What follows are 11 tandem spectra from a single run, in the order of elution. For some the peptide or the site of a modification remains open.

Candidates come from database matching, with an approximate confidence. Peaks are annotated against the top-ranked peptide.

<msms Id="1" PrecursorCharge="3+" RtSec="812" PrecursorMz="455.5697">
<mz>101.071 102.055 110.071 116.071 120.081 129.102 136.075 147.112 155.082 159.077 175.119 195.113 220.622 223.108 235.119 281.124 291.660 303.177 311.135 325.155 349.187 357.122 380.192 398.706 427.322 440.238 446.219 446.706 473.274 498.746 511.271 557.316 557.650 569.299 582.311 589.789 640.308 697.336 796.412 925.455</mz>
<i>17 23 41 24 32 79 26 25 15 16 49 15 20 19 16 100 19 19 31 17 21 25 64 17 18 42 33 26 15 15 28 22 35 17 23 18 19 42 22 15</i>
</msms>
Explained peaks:
  175.119 y1 +R
  303.177 y2 +Q
  440.238 y3 +H
  220.622 y3(2+)
  511.271 y4 +A
  582.311 y5 +A
  291.660 y5(2+)
  697.336 y6 +D
  796.412 y7 +V
  398.706 y7(2+)
  498.746 y9(2+) +AE
  569.299 b6
  925.455 b10
  101.071 imm. Q
  102.055 imm. E
  110.071 imm. H
Likeliest peptide: TLT[Dehydrated]AAEVDAAHQR
Estimated probability: 0.55
Alternative assignments: T[Dehydrated]LTAAEVDAAHQR, probability 0.30

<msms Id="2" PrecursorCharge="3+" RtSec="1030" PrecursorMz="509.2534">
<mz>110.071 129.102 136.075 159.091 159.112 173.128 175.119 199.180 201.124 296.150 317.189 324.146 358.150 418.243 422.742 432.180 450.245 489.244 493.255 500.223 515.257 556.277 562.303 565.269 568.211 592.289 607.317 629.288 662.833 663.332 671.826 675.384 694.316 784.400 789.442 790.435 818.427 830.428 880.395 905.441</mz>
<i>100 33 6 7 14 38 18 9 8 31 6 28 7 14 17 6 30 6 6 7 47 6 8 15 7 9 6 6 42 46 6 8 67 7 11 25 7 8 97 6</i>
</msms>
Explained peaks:
  175.119 y1 +R
  317.189 y3 +AA
  418.243 y4 +T
  592.289 y5 +C[Propionamide]
  562.303 b4
  675.384 b5 +L
  136.075 imm. Y
Likeliest peptide: YRELLDGSC[Propionamide]TAAR
Estimated probability: 0.40

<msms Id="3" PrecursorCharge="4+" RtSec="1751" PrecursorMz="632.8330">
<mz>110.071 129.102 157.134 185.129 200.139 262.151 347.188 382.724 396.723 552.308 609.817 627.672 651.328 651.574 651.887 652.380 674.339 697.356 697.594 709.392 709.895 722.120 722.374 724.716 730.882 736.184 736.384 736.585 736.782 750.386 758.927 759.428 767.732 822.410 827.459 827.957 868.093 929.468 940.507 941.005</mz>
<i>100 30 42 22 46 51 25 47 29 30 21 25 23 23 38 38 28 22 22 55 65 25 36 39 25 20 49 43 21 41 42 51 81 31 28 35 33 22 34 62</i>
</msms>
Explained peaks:
  609.817 y10(2+)
  674.339 y11(2+) +E
  730.882 y12(2+) +I
  724.716 y18(3+)
  767.732 y19(3+) +E
  722.374 y12-NH3(2+)
  200.139 a2
  110.071 imm. H
Likeliest peptide: NLEGLRHTFIEGSIC[Propionamide]DRELVR
Estimated probability: 0.35

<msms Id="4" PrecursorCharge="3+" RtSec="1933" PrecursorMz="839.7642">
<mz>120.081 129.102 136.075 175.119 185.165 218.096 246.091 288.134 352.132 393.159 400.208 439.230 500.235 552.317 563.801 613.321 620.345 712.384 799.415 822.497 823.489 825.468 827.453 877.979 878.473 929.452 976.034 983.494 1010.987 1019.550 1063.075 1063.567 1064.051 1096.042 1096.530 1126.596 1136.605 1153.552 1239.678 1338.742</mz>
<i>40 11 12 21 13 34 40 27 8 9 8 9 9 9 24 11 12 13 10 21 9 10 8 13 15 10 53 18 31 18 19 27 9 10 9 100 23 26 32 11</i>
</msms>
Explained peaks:
  175.119 y1 +R
  1126.596 y12
  563.801 y12(2+)
  1239.678 y13 +L
  620.345 y13(2+)
  1338.742 y14 +V
  827.453 y17(2+) +SDL
  877.979 y18(2+) +T
  976.034 y20(2+) +PV
  1019.550 y21(2+) +S
  1063.075 y22(2+) +S
  1136.605 y23(2+) +F
  246.091 b2 +AC[Propionamide]
  393.159 b3 +F
  218.096 a2
  500.235 PVTSD internal
  613.321 PVTSDL internal
  120.081 imm. F
  878.473 y18(2+) iso1
  1063.567 y22(2+) iso1
Likeliest peptide: AC[Propionamide]FSSPVTSDLVLPGGEKLAGGGQR
Estimated probability: 0.40

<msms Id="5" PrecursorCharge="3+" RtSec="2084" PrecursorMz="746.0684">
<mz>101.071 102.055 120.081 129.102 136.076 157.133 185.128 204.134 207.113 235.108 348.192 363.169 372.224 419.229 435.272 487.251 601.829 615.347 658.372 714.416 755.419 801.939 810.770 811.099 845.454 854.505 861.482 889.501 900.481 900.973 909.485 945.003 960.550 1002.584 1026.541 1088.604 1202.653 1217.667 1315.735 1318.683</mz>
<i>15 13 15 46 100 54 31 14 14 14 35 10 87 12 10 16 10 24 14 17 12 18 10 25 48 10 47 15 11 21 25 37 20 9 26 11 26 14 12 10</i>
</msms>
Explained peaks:
  204.134 y2 +GK
  372.224 y4 +PA
  487.251 y5 +D
  615.347 y6 +K
  714.416 y7 +V
  861.482 y8 +F
  960.550 y9 +V
  1088.604 y10 +Q
  1202.653 y11 +N
  601.829 y11(2+)
  1315.735 y12 +L
  658.372 y12(2+)
  801.939 y14(2+) +C[Propionamide]L
  845.454 y15(2+) +S
  909.485 y16(2+) +Q
  945.003 y17(2+) +A
  1026.541 y18(2+) +Y
  185.128 b2 +AL
  348.192 b3 +Y
  419.229 b4 +A
  129.102 y1-H2O
  900.481 y16-H2O(2+)
  900.973 y16-NH3(2+)
  157.133 a2
  207.113 YA-CO internal
  235.108 YA internal
  363.169 YAQ internal
  101.071 imm. Q
  120.081 imm. F
  136.076 imm. Y
Likeliest peptide: ALYAQSC[Propionamide]LLNQVFVKDPAGK
Estimated probability: 0.75

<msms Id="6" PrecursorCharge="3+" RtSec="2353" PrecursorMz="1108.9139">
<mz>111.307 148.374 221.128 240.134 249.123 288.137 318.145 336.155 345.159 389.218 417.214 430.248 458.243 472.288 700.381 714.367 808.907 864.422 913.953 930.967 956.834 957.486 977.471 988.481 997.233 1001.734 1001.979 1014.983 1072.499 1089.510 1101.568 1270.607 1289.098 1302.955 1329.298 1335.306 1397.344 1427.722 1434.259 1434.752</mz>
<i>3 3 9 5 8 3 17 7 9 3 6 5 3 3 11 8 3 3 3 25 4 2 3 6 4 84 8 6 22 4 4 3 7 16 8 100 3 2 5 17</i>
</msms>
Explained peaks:
  1101.568 y9
  1434.259 y26(2+)
  288.137 b2 +LC[Propionamide]
  345.159 b3 +G
  458.243 b4 +I
  430.248 a4
Likeliest peptide: LC[Propionamide]GIPGDTLSIQDSQLIVNGKPATEWTIQR
Estimated probability: 0.40

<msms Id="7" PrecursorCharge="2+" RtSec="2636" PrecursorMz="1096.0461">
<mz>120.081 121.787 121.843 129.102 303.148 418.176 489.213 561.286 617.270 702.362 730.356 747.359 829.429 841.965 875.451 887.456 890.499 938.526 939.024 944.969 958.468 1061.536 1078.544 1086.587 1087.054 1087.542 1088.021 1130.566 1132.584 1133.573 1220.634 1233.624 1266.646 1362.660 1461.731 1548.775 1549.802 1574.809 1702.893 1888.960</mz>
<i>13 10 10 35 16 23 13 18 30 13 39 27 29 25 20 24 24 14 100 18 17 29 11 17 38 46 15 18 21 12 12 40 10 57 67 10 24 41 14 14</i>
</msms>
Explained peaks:
  561.286 y5
  747.359 y6 +W
  875.451 y7 +K
  1061.536 y8 +W
  1132.584 y9 +A
  1233.624 y10 +T
  1362.660 y11 +E
  1461.731 y12 +V
  1574.809 y13 +I
  1702.893 y15 +GA
  887.456 y16(2+) +A
  1888.960 y17 +D
  944.969 y17(2+)
  303.148 b2 +C[Propionamide]K
  418.176 b3 +D
  489.213 b4 +A
  617.270 b6 +GA
  730.356 b7 +I
  829.429 b8 +V
  958.468 b9 +E
  1130.566 b11 +TA
  702.362 a7
  1087.054 precursor-H2O(2+)
  1087.542 precursor-NH3(2+)
Likeliest peptide: C[Propionamide]KDAGAIVETAWKWMTGPR
Estimated probability: 0.70

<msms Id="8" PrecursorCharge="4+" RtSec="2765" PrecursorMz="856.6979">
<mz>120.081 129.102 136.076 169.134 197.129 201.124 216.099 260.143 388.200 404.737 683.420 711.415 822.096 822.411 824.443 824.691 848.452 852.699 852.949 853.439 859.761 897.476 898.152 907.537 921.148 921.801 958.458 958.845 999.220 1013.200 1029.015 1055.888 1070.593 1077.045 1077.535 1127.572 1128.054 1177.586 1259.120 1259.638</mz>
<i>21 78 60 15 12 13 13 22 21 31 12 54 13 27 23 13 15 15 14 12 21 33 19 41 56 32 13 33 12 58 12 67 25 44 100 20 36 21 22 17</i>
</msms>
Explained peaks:
  1029.015 y21(2+)
  1077.535 y22(2+) +P
  1128.054 y23(2+) +T
  1177.586 y24(2+) +V
  1259.120 y25(2+) +Y
  711.415 b7
  404.737 b8(2+) +P
  907.537 b9 +V
  1070.593 b10 +Y
  129.102 a2
  683.420 a7
  169.134 PV-CO internal
  197.129 PV internal
  201.124 VT internal
  120.081 imm. F
  136.076 imm. Y
Likeliest peptide: GVRLDGLPVYVTPGSCGLGTLSM[Oxidation]FLN[Ammonia-loss]TCKAAGVK
Estimated probability: 0.25

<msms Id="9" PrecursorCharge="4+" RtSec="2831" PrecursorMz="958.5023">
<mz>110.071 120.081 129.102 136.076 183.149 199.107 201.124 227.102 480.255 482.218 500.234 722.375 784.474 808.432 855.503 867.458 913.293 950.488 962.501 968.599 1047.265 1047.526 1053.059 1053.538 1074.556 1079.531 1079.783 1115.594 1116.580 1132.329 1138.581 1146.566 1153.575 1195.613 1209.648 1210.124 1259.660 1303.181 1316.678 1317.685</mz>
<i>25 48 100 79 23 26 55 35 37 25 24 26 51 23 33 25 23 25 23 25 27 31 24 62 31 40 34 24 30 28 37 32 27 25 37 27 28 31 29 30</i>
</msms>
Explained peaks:
  480.255 y8(2+)
  1316.678 y11 +N[Deamidated]EL
  1053.538 y19(2+)
  1138.581 y21(2+) +GI
  1146.566 y31(3+)
  129.102 y1-H2O
  950.488 b8-NH3
  1209.648 b10-H2O
  110.071 imm. H
  120.081 imm. F
  1317.685 y11 iso1
Likeliest peptide: KHQDMLITFLNTLGIPHDGNGIVN[Deamidated]ELPETLDKEK
Estimated probability: 0.35
Alternative assignments: KHQDMLITFLNTLGIPHDGN[Deamidated]GIVNELPETLDKEK, probability 0.20

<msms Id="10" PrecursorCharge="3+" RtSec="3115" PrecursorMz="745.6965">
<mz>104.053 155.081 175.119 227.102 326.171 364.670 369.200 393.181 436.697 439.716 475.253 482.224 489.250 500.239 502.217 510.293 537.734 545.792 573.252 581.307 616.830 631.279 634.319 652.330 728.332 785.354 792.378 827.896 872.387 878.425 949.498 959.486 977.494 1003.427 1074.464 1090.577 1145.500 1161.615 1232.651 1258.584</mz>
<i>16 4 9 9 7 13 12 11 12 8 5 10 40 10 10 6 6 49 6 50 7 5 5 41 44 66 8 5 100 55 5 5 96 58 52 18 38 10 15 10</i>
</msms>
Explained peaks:
  175.119 y1 +R
  369.200 y3 +GH
  500.239 y4 +M
  631.279 y5 +M
  728.332 y6 +P
  364.670 y6(2+)
  785.354 y7 +G
  393.181 y7(2+)
  872.387 y8 +S
  436.697 y8(2+)
  1003.427 y9 +M
  502.217 y9(2+)
  1074.464 y10 +A
  537.734 y10(2+)
  1145.500 y11 +A
  573.252 y11(2+)
  1258.584 y12 +L
  792.378 y15(2+) +PEV
  827.896 y16(2+) +A
  155.081 b2 +PG
  482.224 b5 +PTE
  652.330 b7 +VA
  878.425 b9 +PE
  977.494 b10 +V
  1090.577 b11 +L
  1161.615 b12 +A
  1232.651 b13 +A
  634.319 b7-H2O
  959.486 b10-H2O
  949.498 a10
  227.102 PE internal
  326.171 PEV internal
  510.293 PEVLA internal
  104.053 imm. M
Likeliest peptide: PGPTEVAPEVLAAMSGPMMGHR
Estimated probability: 0.99
Error: +1.4 ppm; Bonds covered: 16 of 21

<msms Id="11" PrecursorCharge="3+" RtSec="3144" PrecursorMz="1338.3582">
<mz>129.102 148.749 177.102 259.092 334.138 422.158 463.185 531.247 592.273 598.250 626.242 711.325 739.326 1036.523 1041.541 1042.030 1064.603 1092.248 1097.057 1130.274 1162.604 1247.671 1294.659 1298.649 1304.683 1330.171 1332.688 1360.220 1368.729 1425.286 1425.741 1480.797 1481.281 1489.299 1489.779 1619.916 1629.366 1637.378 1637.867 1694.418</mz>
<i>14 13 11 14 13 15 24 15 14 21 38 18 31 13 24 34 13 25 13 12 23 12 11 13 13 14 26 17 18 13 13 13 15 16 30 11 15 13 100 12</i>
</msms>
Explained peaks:
  1042.030 y18(2+)
  1162.604 y20(2+) +LQ
  1247.671 y22(2+) +AV
  1304.683 y23(2+) +N
  1368.729 y24(2+) +Q
  1489.299 y26(2+) +QL
  1637.867 y29(2+) +PTV
  1694.418 y30(2+) +L
  334.138 b3 +GFE
  463.185 b4 +E
  626.242 b5 +Y
  739.326 b6 +L
  129.102 y1-H2O
  1097.057 y19-H2O(2+)
  1629.366 y29-NH3(2+)
  177.102 a2
  598.250 a5
  1332.688 precursor-NH3(3+)
  259.092 EE internal
  422.158 EEY internal
Likeliest peptide: GFEEYLPTVQLQNAVLQPFQVTNTMNKFDVN[Deamidated]VVTK
Estimated probability: 0.20
Alternative assignments: GFEEYLPTVQLQNAVLQPFQVTN[Deamidated]TMNKFDVNVVTK, probability 0.20; GFEEYLPTVQLQNAVLQPFQVTNTMN[Deamidated]KFDVNVVTK, probability 0.15; GFEEYLPTVQLQNAVLQ[Deamidated]PFQVTNTMNKFDVNVVTK, probability 0.15

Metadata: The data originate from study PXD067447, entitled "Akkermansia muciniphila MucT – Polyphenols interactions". The biological material was derived from Akkermansia muciniphila ATCC BAA-835. Experimental condition: strain: MucT (ATCC BAA-835); material: cells; medium: basal medium; treatment: vehicle control; time: 12 h. Digestion: trypsin. Tandem mass spectra were obtained on Orbitrap Exploris 480 by means of HCD fragmentation.